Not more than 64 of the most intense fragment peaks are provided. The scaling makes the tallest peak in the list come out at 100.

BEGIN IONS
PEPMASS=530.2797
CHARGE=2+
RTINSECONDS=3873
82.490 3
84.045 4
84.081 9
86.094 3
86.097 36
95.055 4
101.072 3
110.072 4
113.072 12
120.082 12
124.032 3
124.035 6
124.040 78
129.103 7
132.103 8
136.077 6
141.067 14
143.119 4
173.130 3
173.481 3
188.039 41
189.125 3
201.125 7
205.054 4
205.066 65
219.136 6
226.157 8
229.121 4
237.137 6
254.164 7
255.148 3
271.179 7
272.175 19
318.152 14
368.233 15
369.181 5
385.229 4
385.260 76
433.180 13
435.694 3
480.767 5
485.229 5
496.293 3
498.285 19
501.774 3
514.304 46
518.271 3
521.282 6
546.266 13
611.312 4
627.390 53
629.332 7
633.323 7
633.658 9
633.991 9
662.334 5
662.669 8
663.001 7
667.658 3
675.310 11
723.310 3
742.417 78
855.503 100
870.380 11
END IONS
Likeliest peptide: GM[Oxidation]LDIEPRL
Chance of being right: 0.99
Mods: oxidation on M2; Chemical formula: C45H78N12O15S; Calculated monoisotopic mass: 1058.5430 Da; Bonds covered: 7 of 8
Matched peaks:
132.103  y1
385.260  y3
514.304  y4
627.390  y5
742.417  y6
855.503  y7
501.774  y8^2
205.066  b2
318.152  b3
433.180  b4
546.266  b5
675.310  b6
271.179  y2-NH3
368.233  y3-NH3
496.293  y4-H2O
141.067  b2-CH4SO
369.181  b4-CH4SO
611.312  b6-CH4SO
518.271  a5
498.285  precursor-CH4SO^2
521.282  precursor-H2O^2
201.125  int LD-CO
229.121  int LD
254.164  int PR
84.045  immonium E-H2O
86.097  immonium L/I

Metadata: In terms of species, the sample is from Homo sapiens. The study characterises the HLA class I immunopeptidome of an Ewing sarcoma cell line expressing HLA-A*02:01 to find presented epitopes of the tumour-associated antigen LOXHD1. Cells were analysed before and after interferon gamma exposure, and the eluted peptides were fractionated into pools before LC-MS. Sample details: run type: fraction series; strain: SK-N-MC expressing HLA-A*02:01; material: cells; health: Ewing sarcoma; treatment: interferon gamma; dose: 100 IU/mL; time: 24 h; extract: HLA class I peptides (bb7.2 immunoprecipitation); fraction: 6. The peptides were measured without protease digestion. Instrument and fragmentation method: Orbitrap Fusion, HCD.